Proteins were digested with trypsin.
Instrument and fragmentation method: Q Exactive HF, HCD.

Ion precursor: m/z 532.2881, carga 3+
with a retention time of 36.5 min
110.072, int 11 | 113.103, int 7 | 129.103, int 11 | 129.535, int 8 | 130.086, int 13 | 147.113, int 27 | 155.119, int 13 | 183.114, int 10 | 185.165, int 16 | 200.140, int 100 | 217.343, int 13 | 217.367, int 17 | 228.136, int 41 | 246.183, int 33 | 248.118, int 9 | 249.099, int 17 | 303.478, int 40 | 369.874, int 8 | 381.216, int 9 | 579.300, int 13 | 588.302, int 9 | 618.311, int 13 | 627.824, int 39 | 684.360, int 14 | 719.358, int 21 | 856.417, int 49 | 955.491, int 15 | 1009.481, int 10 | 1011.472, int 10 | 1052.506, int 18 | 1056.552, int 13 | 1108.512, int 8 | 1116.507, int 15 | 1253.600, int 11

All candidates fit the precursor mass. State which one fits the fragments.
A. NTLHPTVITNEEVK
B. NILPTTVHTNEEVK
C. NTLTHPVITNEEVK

B: NILPTTVHTNEEVK. Matched ions (b and y): 4 for A, 11 for B and 4 for C.

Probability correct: 99%
Peak assignments: 147.113 -> y1 | 246.183 -> y2 | 618.311 -> y5 | 719.358 -> y6 | 856.417 -> y7 | 955.491 -> y8 | 1056.552 -> y9 | 579.300 -> y10^2 | 627.824 -> y11^2 | 684.360 -> y12^2 | 228.136 -> b2 | 129.103 -> y1-H2O | 130.086 -> y1-NH3 | 200.140 -> a2 | 110.072 -> immonium H